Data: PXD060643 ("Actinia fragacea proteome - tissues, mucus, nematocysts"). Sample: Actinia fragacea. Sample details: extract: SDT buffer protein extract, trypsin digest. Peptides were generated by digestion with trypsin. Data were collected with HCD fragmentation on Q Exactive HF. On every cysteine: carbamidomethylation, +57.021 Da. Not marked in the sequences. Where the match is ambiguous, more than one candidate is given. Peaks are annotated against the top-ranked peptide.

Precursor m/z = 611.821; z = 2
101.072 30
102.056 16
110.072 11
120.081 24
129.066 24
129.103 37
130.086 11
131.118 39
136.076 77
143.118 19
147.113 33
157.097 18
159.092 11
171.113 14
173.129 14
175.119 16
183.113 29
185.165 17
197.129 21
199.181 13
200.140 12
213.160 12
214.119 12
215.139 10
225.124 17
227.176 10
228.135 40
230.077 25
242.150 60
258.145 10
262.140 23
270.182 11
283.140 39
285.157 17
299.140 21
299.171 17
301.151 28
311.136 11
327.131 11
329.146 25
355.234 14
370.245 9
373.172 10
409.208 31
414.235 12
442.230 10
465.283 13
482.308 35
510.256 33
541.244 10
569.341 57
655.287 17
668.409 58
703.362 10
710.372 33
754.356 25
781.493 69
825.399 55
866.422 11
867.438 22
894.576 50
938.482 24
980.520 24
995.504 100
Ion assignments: a2 101.072, imm. F 120.081, b2 129.066, y1-H2O 129.103, y1-NH3 130.086, y1 147.113, a3 200.140, b3 228.135, y2 262.140, VGL internal 270.182, b4 285.157, GLDS internal 373.172, y3 409.208, y4 510.256, y6 710.372, y7 825.399, y8 938.482, y9 995.504
Candidate: GAVGLDSLTFDK
P(correct): 0.99
Formula: C54H87N13O19
Theoretical neutral mass: 1221.6241 Da
Matched intensity: 34%
Backbone bonds with an ion: 9 of 11
Apparently also in the isolation window: GDGVILVSPPLR (2+), giving y1 175.119, b3 230.077, b4 329.146, b5 442.230, y4 482.308, y5 569.341, y6 668.409, y7 781.493, y8 894.576